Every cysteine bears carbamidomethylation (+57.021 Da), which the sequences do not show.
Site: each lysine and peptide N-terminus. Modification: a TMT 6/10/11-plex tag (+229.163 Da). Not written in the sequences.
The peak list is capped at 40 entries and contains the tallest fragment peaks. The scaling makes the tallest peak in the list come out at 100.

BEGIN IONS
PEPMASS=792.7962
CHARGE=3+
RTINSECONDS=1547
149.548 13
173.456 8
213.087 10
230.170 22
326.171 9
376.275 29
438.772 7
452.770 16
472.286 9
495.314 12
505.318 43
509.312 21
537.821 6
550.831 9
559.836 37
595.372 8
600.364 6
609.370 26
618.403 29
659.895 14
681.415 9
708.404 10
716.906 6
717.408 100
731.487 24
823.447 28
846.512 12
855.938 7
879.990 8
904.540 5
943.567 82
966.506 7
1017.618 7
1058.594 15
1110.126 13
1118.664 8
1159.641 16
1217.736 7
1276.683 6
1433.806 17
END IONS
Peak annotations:
376.275 → y1 +K
505.318 → y2 +E
618.403 → y3 +I
731.487 → y4 +L
846.512 → y5 +D
943.567 → y6 +P
472.286 → y6++
1058.594 → y7 +D
1159.641 → y8 +T
904.540 → b4
452.770 → b4++
1017.618 → b5 +I
509.312 → b5++
1118.664 → b6 +T
559.836 → b6++
1217.736 → b7 +V
609.370 → b7++
659.895 → b8++ +T
1433.806 → b9 +D
717.408 → b9++
823.447 → b11++ +PD
879.990 → b12++ +L
550.831 → b6-H2O++
600.364 → b7-H2O++
708.404 → b9-H2O++
213.087 → internal DP
326.171 → internal PDL
230.170 → cleaved tag
Possible peptides: {"EKGMITVTDPDLIEK": 0.98}
Modifications: only the fixed ones | Theoretical neutral mass: 2375.3590 Da | Explained intensity: 86% | Bonds covered: 11 of 14 | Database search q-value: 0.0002 | Source protein: Ubiquitin-like modifier-activating enzyme 6 (UBA6, A0AVT1) | Protein's organism: Homo sapiens | Neutral mass: 2375.367 Da

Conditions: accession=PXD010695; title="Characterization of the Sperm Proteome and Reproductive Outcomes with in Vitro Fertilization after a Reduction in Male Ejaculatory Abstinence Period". Taxonomy: Homo sapiens. Sample conditions: material: sperm from semen; clinical group: normal. Digestion of the proteins employed trypsin. The fragmentation method was HCD, and the measurements were made on Orbitrap Fusion.